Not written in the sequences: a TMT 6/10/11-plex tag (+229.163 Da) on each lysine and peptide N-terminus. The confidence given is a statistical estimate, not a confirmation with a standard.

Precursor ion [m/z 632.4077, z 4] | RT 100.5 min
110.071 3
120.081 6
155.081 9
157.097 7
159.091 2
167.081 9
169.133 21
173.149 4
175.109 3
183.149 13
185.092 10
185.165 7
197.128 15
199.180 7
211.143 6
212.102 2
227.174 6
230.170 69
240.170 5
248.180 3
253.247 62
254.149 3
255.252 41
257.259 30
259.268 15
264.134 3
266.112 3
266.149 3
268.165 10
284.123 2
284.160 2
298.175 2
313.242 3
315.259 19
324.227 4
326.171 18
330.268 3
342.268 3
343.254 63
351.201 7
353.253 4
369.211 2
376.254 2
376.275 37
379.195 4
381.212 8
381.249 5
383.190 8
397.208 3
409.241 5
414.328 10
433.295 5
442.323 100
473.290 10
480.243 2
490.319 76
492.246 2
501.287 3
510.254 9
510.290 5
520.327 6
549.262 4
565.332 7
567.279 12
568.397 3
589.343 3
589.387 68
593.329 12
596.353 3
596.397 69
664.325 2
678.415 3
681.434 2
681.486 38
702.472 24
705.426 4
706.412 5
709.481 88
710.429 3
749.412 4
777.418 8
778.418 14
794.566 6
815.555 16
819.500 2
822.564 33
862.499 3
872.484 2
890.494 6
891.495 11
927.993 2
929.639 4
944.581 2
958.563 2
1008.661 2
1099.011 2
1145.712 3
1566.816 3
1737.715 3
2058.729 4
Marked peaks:
y1: 376.28
y2: 490.32
y3: 589.39
y4: 702.47
y5: 815.56
b1: 343.25
b2: 442.32
b4: 596.40
b5: 709.48
b6: 822.56
y2-NH3: 473.29
a1: 315.26
a2: 414.33
a4: 568.40
a5: 681.49
a6: 794.57
int. PG: 155.08
int. PS-CO: 157.10
int. PS-H2O: 167.08
int. VP-CO: 169.13
int. LP-CO: 183.15
int. PS: 185.09
int. VP: 197.13
int. LL-CO: 199.18
int. LP: 211.14
int. LL: 227.17
int. VPG: 254.15
int. EGP-H2O: 266.11
int. SPV-H2O: 266.15
int. PGL: 268.17
int. EGP: 284.12
int. SPV: 284.16
int. LPS: 298.18
int. LLP: 324.23
int. PVE: 326.17
int. PSPV: 381.21
int. PGLL: 381.25
int. PVEG: 383.19
int. EGPI: 397.21
int. PVEGP: 480.24
int. PSPVE: 510.25
int. PGLLPS: 565.33
int. PSPVEG: 567.28
int. PVEGPI: 593.33
intact tag: 230.17
Suggested sequence: IVPGLLPSPVEGPIILIVNK
Probability: 0.99
PTMs: only the fixed ones
Formula: C115[13C]8H210N24[15N]2O29
Share of listed intensity explained: 73%
Bonds covered: 10 of 19
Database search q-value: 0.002
Protein match: CBM20 domain-containing protein (KIW84_066600, A0A9D4WIK2)
Protein positions: 707-726
Measured neutral mass: 2525.602 Da
Order not fixed by the main ion series: P3-G4, P7-I15

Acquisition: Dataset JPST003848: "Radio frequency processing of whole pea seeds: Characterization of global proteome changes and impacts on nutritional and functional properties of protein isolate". Species: Lathyrus oleraceus subsp. oleraceus. Sample conditions: material: seed protein isolate. Proteolytic enzyme: trypsin. Instrument of acquisition: Q Exactive.